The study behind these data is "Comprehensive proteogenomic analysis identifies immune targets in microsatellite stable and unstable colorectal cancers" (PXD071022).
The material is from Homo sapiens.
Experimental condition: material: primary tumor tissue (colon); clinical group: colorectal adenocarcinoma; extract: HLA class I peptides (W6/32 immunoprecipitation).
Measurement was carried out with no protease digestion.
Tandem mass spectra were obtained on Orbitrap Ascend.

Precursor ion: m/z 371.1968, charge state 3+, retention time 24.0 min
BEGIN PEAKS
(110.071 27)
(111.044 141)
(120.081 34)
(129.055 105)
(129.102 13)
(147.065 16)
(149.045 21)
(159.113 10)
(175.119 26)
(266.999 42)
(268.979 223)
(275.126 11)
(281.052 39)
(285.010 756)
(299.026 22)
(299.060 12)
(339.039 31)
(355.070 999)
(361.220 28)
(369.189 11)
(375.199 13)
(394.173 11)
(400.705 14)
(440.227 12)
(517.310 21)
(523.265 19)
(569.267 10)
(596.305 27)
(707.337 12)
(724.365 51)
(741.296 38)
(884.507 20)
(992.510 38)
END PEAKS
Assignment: HHHALQQQL - fairly confident, 90%
Monoisotopic mass: 1110.5683 Da
Matched intensity: 5%
Protein: AT-rich interactive domain-containing protein 1B (ARID1B, Q8NFD5)
Location: 185-193
Taxon: Homo sapiens
Stretches of unproven order: H3-L5, Q7-L9
Annotated peaks: b2+ 275.13, b5+ 596.31, b6+ 724.37, b3-H2O+ 394.17, b6-NH3+ 707.34, immonium H 110.07